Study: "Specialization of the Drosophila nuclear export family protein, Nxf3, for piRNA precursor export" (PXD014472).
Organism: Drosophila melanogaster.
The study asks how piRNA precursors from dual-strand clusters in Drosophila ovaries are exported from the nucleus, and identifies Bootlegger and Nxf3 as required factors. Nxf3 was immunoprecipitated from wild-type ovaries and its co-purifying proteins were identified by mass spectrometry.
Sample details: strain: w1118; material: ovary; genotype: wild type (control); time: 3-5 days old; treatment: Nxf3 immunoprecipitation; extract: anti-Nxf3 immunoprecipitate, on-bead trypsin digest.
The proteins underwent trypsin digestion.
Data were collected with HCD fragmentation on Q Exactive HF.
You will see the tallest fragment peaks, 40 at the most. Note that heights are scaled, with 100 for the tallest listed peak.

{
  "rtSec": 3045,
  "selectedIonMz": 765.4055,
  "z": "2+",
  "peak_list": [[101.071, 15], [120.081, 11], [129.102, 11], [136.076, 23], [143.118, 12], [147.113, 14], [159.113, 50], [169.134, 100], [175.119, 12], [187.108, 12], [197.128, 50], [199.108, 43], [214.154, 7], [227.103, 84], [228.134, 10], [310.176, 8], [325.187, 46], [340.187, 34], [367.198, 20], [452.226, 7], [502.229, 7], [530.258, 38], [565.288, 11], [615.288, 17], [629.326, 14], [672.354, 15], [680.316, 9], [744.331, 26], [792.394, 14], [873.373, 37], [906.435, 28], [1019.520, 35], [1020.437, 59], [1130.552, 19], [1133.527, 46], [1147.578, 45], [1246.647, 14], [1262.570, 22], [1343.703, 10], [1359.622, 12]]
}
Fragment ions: y1 +K = 147.11 | y2 +Y = 310.18 | y3 +G = 367.20 | y4 +Y = 530.26 | y5 +V = 629.33 | y6 +Y = 792.39 | y7 +N = 906.44 | y8 +L = 1019.52 | y9 +Q = 1147.58 | y10 +V = 1246.65 | y11 +P = 1343.70 | y11++ = 672.35 | b2 +SV = 187.11 | y1-H2O = 129.10 | y9-NH3 = 1130.55 | a2 = 159.11 | internal PVQ = 325.19 | immonium Q = 101.07 | immonium Y = 136.08
Best candidate: SVPVQLNYVYGYK
How sure: secure
Runners-up: n/a
Modified residues: none | Chemical formula: C73H108N16O20 | Monoisotopic mass: 1528.7926 Da | Error: +2.5 ppm | Share of listed intensity explained: 41% | Bond coverage: 11 of 12 | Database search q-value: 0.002 | Protein match: LD14924p (Nxf3, Q8IQK4) | Position in protein: 376-388